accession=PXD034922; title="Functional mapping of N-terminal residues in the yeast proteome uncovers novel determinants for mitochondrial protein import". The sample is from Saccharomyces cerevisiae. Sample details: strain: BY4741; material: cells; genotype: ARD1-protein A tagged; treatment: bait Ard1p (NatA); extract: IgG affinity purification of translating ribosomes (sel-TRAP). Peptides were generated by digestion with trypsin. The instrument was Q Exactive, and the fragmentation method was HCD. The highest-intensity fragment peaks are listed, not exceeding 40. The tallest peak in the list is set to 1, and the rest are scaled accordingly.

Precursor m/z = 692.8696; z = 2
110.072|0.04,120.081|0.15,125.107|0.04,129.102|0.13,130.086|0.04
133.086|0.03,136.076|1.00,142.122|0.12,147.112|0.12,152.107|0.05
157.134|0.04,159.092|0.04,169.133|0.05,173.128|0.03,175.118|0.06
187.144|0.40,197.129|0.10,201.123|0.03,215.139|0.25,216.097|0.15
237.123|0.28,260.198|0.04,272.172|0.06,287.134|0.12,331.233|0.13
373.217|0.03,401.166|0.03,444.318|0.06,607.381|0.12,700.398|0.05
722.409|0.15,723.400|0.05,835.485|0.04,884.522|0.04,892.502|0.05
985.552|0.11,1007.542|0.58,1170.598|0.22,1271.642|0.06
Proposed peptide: LTYN[Deamidated]GIDYLALK 0.99
Modifications: deamidation on N4 | Calculated monoisotopic mass: 1383.7286 Da | Precursor error: -2.8 ppm | Bonds covered: 11 of 11 | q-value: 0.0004 | Protein: Serine/threonine-protein kinase RIO2 (RIO2, P40160) | Protein's organism: Saccharomyces cerevisiae | Observed mass: 1383.725 Da | Stretches of unproven order: none
Annotation:
- 147.112: y1
- 260.198: y2
- 331.233: y3
- 444.318: y4
- 607.381: y5
- 722.409: y6
- 835.485: y7
- 892.502: y8
- 1007.542: y9
- 1170.598: y10
- 1271.642: y11
- 215.139: b2
- 129.102: y1-H2O
- 130.086: y1-NH3
- 197.129: b2-H2O
- 187.144: a2
- 401.166: N[Deamidated]GID internal
- 136.076: imm. Y